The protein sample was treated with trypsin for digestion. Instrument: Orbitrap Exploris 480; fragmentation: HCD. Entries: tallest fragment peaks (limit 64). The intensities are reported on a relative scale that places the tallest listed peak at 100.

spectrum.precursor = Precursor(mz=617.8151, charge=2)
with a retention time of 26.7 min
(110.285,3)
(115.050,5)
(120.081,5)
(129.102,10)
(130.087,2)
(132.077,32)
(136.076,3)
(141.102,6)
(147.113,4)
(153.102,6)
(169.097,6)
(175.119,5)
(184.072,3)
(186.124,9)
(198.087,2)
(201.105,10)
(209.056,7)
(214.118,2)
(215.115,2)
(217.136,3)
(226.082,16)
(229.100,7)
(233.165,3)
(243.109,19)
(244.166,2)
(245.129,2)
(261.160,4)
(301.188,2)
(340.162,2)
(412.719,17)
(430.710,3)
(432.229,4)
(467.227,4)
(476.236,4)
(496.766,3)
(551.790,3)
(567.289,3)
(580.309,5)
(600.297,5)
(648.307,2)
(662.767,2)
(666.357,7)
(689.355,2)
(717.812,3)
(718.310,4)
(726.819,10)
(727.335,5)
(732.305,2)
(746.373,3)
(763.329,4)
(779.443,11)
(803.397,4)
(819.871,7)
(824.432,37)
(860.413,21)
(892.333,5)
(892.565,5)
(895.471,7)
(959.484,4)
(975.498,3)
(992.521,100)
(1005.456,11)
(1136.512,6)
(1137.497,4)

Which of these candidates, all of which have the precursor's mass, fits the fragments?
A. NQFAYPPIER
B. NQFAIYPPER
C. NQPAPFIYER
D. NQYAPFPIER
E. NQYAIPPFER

Answer: C
Ion matches (b and y): 4 for A, 4 for B, 10 for C, 4 for D and 4 for E.

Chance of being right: 0.99
Fragment ions: {"imm F": 120.081, "imm Y": 136.076, "internal-PA-CO": 141.102, "internal-PA": 169.097, "y1": 175.119, "a2": 215.115, "internal-PF-CO": 217.136, "b2-NH3": 226.082, "internal-FI-CO": 233.165, "b2": 243.109, "internal-PF": 245.129, "internal-FI": 261.160, "b3": 340.162, "y6++": 412.719, "y3": 467.227, "y8++": 496.766, "y9-H2O++": 551.790, "y4": 580.309, "y6": 824.432, "y7": 895.471, "y8-NH3": 975.498, "y8": 992.521}
Probably mixed in: TSQLHVLIVGGGNVAEEK, charge 3, m/z 617.67; its peaks: y1 147.113, y4 476.236, b5 567.289, b6 666.357, y7 746.373, b7 779.443, y9 860.413, y10 959.484